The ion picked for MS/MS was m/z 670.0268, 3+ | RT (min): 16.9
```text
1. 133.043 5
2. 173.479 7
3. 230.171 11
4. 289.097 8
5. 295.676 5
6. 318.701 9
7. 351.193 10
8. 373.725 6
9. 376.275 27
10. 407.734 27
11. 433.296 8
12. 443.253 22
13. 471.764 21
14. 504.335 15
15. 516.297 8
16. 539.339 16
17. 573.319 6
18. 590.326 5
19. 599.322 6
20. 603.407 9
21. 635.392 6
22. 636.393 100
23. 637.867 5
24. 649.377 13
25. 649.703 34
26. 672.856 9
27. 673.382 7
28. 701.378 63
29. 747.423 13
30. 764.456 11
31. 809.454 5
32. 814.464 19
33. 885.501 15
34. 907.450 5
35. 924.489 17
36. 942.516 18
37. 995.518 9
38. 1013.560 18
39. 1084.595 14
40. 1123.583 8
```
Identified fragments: 376.275 y1, 539.339 y2, 636.393 y3, 318.701 y3^2+, 764.456 y4, 924.489 y5, 995.518 y6, 1123.583 y8, 516.297 b4, 573.319 b5, 701.378 b6, 814.464 b7, 885.501 b8, 942.516 b9, 1013.560 b10, 1084.595 b11, 747.423 y4-NH3, 907.450 y5-NH3, 673.382 a6, 289.097 internal-C[Carbamidomethyl]Q, 133.043 immonium C(cam), 230.171 whole tag
Call: [TMT6plex]-GTGAGQLAGAAC[Carbamidomethyl]QPYK[TMT6plex] (99%)
Modifications: a TMT 6/10/11-plex tag on the N-terminus, carbamidomethylation on C12 and a TMT 6/10/11-plex tag on K16 | Calculated monoisotopic mass: 2007.0613 Da | From protein: Pherophorin domain-containing protein (CHLRE_11g482952v5, A0A2K3D8W3) | Taxon: Chlamydomonas reinhardtii | Neutral mass: 2007.059 Da

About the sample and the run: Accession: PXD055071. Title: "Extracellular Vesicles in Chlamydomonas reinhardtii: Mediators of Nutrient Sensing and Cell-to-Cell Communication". The biological source of the sample is Chlamydomonas reinhardtii. Sample details: material: extracellular vesicles from culture medium. Cleaved with trypsin. Which instrument and fragmentation? Orbitrap Fusion and HCD.